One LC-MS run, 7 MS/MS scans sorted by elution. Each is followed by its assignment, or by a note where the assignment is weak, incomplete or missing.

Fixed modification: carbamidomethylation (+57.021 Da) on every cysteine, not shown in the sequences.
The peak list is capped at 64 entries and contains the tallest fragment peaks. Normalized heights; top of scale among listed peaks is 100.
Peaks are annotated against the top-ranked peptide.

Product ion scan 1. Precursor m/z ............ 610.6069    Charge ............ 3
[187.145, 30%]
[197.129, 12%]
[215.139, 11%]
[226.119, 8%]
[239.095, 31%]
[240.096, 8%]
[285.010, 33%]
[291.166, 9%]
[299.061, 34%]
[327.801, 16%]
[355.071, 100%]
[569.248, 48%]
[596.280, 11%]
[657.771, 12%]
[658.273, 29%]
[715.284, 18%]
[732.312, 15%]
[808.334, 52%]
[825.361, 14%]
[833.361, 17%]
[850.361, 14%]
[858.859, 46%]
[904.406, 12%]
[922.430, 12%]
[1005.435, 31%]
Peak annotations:
187.145 → a(2)
197.129 → b(2)-H2O
215.139 → b(2)
569.248 → y(4)
657.771 → y(11)++
715.284 → y(12)++
732.312 → y(5)
808.334 → y(14)++
825.361 → b(8)
833.361 → y(6)
858.859 → y(15)++
904.406 → y(7)
1005.435 → y(8)
Candidate peptides:
  ITSVDTADTATYYCAR, carrying a sodium ion in place of a proton (+21.982 Da) at an undetermined site - 90%

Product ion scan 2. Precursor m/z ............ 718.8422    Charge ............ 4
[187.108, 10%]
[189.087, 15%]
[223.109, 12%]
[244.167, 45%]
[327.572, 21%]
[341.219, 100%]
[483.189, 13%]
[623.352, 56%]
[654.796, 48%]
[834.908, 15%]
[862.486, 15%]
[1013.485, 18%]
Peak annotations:
187.108 → int SV
244.167 → y(2)
341.219 → y(3)
623.352 → y(6)
862.486 → y(8)-NH3
Candidate peptides:
  ASESVDNYGISFM[+15.9949]NWFQQKPGQPPK isolated at M+1 - 40%
  ASESVDNYGISFMNW[+15.9949]FQQKPGQPPK isolated at M+1 - 10%

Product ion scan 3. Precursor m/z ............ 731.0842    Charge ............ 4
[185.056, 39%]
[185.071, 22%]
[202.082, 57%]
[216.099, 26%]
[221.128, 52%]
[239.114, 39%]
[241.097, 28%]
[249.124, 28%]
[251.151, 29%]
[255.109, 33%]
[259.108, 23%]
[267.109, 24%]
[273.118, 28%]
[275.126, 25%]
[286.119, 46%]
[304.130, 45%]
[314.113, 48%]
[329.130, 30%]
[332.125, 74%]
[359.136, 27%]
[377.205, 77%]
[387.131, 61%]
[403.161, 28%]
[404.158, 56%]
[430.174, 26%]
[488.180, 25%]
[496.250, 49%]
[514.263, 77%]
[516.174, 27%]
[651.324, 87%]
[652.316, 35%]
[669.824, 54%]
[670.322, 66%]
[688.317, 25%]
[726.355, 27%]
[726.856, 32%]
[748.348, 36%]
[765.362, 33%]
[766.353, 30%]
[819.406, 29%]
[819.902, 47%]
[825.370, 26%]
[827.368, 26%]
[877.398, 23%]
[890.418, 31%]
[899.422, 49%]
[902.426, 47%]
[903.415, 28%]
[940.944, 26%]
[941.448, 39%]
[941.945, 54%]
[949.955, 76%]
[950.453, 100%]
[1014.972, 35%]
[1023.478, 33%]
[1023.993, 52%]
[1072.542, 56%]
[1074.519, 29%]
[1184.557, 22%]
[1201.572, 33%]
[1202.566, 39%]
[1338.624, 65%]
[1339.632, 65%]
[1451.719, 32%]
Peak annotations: -
Candidate peptides: unassigned

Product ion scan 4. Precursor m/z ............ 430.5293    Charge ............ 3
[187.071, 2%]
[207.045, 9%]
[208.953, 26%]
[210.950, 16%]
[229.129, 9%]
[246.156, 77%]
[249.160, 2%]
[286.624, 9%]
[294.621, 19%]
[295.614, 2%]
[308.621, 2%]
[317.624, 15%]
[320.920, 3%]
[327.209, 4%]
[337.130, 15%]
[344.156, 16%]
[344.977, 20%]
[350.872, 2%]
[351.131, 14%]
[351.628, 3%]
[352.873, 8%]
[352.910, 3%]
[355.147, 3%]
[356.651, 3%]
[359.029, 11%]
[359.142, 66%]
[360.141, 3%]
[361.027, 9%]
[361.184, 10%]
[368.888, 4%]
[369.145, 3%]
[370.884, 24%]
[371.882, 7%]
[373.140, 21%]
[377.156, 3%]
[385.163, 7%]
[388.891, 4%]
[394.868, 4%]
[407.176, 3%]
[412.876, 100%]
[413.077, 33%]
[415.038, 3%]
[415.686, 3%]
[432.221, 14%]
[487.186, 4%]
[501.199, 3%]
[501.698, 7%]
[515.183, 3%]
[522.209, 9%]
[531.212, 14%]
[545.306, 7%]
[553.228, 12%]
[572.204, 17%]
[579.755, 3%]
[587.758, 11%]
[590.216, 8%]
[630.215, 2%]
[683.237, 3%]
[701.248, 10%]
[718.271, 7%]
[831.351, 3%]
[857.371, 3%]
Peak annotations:
229.129 → y(2)-NH3
246.156 → y(2)
344.156 → y(3)-NH3
356.651 → y(6)++
361.184 → y(3)
407.176 → y(7)++
432.221 → y(4)
545.306 → y(5)
553.228 → y(9)++
Candidate peptides:
  ALYETELADAR + a calcium ion in place of two protons (+37.947 Da) (site open) - 90%

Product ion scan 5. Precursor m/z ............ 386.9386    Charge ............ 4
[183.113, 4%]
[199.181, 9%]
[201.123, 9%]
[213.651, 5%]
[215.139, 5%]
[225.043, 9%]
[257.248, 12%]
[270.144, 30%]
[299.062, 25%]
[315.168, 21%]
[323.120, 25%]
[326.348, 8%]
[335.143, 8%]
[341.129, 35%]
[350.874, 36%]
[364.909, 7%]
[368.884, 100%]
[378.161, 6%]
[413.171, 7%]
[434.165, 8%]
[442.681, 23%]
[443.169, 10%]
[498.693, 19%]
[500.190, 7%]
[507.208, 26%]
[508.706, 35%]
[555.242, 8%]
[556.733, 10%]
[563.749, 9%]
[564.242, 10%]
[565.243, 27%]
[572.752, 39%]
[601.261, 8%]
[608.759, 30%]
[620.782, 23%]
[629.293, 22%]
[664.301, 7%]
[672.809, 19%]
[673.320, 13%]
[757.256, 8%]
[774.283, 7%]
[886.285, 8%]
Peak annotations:
183.113 → b(2)-H2O
201.123 → b(2)
270.144 → b(3)-H2O
315.168 → y(3)-NH3
507.208 → y(8)-H2O++
563.749 → y(9)-H2O++
564.242 → y(9)-NH3++
572.752 → y(9)++
620.782 → y(10)-NH3++
629.293 → y(10)++
664.301 → y(11)-NH3++
672.809 → y(11)++
Candidate peptides:
  ISSLLEEQFQQGK and a calcium ion in place of two protons (+37.947 Da), position not fixed by the fragments - 40%

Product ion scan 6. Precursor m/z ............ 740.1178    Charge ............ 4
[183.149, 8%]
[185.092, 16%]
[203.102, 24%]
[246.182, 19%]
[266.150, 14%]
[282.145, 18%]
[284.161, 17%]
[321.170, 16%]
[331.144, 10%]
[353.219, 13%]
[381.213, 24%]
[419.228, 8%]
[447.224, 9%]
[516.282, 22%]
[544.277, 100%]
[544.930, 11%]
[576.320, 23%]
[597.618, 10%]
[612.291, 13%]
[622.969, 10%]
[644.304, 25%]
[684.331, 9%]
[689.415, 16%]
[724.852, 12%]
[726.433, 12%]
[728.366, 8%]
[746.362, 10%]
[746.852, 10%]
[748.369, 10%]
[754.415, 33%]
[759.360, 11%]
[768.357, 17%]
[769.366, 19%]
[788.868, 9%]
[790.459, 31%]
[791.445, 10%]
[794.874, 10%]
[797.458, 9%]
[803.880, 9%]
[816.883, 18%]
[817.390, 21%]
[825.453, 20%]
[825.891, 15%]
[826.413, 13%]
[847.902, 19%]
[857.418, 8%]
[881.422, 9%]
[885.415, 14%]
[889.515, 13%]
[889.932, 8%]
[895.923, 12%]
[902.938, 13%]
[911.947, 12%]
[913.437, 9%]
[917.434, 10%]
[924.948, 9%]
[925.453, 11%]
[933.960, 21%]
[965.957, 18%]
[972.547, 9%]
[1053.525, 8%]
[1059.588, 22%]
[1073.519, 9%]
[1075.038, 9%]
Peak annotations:
185.092 → b(2)-H2O
203.102 → b(2)
246.182 → y(2)
576.320 → y(5)
689.415 → y(6)
790.459 → y(7)
889.515 → y(8)
Candidate peptides:
  TTTAPSVYPLVPGCSDTSGSSVTLGCLVK isolated at M+3 - 60%

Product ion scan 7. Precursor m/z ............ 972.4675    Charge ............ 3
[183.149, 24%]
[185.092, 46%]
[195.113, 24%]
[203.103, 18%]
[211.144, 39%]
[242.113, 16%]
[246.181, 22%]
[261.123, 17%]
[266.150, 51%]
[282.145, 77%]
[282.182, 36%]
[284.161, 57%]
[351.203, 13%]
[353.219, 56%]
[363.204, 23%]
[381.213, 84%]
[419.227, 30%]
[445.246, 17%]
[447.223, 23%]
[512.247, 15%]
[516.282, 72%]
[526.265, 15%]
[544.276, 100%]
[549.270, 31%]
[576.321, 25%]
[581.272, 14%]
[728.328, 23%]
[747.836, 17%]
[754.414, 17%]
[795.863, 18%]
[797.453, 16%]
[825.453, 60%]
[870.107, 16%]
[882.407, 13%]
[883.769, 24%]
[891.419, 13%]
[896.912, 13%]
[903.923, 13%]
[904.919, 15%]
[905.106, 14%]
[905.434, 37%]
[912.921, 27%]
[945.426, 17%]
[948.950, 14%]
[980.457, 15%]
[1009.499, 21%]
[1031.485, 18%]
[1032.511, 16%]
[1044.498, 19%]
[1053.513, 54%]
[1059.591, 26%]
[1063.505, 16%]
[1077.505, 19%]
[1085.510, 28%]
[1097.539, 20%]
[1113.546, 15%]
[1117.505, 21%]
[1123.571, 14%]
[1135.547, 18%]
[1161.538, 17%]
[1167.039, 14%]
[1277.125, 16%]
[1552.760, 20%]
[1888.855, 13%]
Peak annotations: -
Candidate peptides: unidentified

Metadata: enzyme=trypsin. Instrument and fragmentation method: Q Exactive, HCD.